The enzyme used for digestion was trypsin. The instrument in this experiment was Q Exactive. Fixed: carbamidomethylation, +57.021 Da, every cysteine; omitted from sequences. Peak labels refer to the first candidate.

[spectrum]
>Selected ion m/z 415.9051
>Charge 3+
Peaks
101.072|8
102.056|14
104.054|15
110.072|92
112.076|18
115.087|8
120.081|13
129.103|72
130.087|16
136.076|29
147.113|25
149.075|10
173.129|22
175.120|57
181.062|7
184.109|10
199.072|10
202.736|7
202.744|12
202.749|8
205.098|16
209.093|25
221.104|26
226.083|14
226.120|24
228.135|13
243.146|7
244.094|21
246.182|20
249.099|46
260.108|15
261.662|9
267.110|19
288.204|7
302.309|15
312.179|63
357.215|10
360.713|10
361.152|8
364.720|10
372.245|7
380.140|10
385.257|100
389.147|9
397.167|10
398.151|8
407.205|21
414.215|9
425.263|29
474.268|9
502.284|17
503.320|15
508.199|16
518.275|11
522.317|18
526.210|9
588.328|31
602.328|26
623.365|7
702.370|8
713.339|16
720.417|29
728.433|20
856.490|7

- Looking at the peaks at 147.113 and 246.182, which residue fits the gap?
  The step is 99.069; valine (V) has residue mass 99.068 and matches it.

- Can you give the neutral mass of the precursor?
  1244.693 Da, from (m/z − 1.00728) × 3.

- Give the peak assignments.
  m/z 147.113: y1 +K
m/z 246.182: y2 +V
m/z 503.320: y4 +KE
m/z 728.433: y6 +PQ
m/z 364.720: y6(2+)
m/z 856.490: y8 +GA
m/z 502.284: y9(2+) +F
m/z 243.146: b2 +NK
m/z 518.275: b5 +FGA
m/z 129.103: y1-H2O
m/z 130.087: y1-NH3
m/z 357.215: y3-H2O
m/z 226.120: b2-NH3
m/z 101.072: imm Q
m/z 102.056: imm E
m/z 120.081: imm F

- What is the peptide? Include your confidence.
  NKFGAPQKEVK
Estimated probability: 0.99

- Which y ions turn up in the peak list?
  y1, y2, y4, y6, y8 and y9.

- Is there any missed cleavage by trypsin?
  The number of missed sites is 2: after K2 and K8.

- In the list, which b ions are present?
  b2 and b5.

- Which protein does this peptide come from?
  Trifunctional enzyme subunit alpha, mitochondrial (O62828), residues 362 to 372; the same sequence is also encoded elsewhere (other genes: 2).